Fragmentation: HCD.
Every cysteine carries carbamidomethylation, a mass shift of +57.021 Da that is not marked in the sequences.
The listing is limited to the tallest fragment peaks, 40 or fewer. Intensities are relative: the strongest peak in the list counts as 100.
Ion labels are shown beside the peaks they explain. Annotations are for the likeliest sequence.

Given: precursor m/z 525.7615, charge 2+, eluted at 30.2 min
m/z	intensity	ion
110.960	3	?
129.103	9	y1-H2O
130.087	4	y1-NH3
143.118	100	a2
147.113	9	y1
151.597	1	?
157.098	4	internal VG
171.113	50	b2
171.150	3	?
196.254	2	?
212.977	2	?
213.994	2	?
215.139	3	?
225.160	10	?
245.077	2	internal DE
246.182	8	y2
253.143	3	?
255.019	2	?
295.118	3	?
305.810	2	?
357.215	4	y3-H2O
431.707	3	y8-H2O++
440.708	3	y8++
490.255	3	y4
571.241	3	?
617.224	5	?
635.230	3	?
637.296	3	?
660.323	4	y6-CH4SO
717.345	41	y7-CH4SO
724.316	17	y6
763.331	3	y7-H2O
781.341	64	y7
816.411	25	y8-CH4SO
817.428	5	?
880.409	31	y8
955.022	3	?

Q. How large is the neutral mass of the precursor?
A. 1049.508 Da = 2 × (m/z − 1.00728).

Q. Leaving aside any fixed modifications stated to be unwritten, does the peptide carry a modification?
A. Yes. The peptide carries the following: oxidation on M6.

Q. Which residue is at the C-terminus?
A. Lysine, symbol K.

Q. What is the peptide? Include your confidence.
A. AVVGSM(+15.99)DEVK
Match probability: 0.99

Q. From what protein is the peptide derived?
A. Septin-10 (SEPTIN10, Q9P0V9), residues 260 to 269.

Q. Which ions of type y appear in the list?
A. y1, y2, y4, y6, y7 and y8.

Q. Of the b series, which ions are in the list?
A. b2.

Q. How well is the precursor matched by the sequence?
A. Using the theoretical m/z of 525.7604, one obtains an error of +2.0 ppm.